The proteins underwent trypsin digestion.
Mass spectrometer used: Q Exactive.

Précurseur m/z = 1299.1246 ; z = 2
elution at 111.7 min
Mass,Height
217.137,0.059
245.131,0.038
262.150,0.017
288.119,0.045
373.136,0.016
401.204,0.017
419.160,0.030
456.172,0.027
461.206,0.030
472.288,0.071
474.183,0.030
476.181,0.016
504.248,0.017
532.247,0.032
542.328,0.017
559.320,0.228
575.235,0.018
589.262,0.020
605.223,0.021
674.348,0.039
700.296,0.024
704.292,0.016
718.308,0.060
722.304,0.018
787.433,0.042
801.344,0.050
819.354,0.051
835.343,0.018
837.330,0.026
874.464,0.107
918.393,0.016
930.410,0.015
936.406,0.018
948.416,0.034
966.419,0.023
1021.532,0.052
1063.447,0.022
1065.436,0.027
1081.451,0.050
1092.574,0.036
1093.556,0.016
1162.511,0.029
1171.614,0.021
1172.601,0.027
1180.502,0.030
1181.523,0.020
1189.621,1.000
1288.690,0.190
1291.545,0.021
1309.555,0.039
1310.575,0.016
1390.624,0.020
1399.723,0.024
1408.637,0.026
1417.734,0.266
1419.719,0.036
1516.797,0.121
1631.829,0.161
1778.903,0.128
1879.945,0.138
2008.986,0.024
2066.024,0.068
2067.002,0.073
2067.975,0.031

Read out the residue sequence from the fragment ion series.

The precursor m/z of 1299.1246 at charge 2+ translates to a neutral mass of 2596.235 Da.

Starting from water plus a proton (19.018), the y series reads from the C-terminus:
y2 262.150: +243.132 = a gap that may be D + K, or R + S (this step gives no order)
y4 472.288: +210.138 = a gap that may be L/I + P (this step gives no order)
y5 559.320: +87.032 = S
y6 674.348: +115.028 = D
y7 787.433: +113.085 = L/I
y8 874.464: +87.031 = S
y9 1021.532: +147.068 = F
y10 1092.574: +71.042 = A
y11 1189.621: +97.047 = P
y12 1288.690: +99.069 = V
y13 1417.734: +129.044 = E
y14 1516.797: +99.063 = V
y15 1631.829: +115.032 = D
y16 1778.903: +147.074 = F
y17 1879.945: +101.042 = T
y18 2008.986: +129.041 = E
y19 2066.024: +57.038 = G
Last y ion to MH+: 531.22 = residues left unassigned

b ions read from the N-terminal end; the starting point is a proton (1.007):
b2 245.131: +244.124 = a gap that may be F + P, or L/I + M (this step gives no order)
b4 461.206: +216.075 = a gap that may be D + T, or E + S (this step gives no order)
b5 532.247: +71.041 = A
b6 589.262: +57.015 = G
b7 718.308: +129.046 = E
b8 819.354: +101.046 = T
b9 966.419: +147.065 = F
b10 1081.451: +115.032 = D
b12 1309.555: +228.104 = a gap that may be D + L/I, or E + V, or M + P, or N + N (this step gives no order)
b13 1408.637: +99.082 = V

These singly charged ions give only part of the sequence: [gap 244.124][gap 216.075]AGETFDVEVPAFSLDS[gap 210.138][gap 243.132]. L is written for L/I.

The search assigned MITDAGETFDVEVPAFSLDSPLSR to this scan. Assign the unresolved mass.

244.124 = MI (calculated 244.125)
216.075 = TD (calculated 216.075)
210.138 = PL (calculated 210.137)
243.132 = SR (calculated 243.133)
The whole peptide comes to 2596.237 Da, against 2596.235 measured.

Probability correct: 0.99
Peak annotations: y_2 at 262.150, y_4 at 472.288, y_5 at 559.320, y_6 at 674.348, y_7 at 787.433, y_8 at 874.464, y_9 at 1021.532, y_10 at 1092.574, y_11 at 1189.621, y_12 at 1288.690, y_13 at 1417.734, y_14 at 1516.797, y_15 at 1631.829, y_16 at 1778.903, y_17 at 1879.945, y_18 at 2008.986, y_19 at 2066.024, b_2 at 245.131, b_4 at 461.206, b_5 at 532.247, b_6 at 589.262, b_7 at 718.308, b_8 at 819.354, b_9 at 966.419, b_10 at 1081.451, b_12 at 1309.555, b_13 at 1408.637, y_11-H2O at 1171.614, y_11-NH3 at 1172.601, y_13-H2O at 1399.723, b_7-H2O at 700.296, b_8-H2O at 801.344, b_9-H2O at 948.416, b_10-H2O at 1063.447, b_11-H2O at 1162.511, b_12-H2O at 1291.545, b_13-H2O at 1390.624, a_2 at 217.137, a_5 at 504.248, int TDA at 288.119, int DAGE at 373.136, int ITDA at 401.204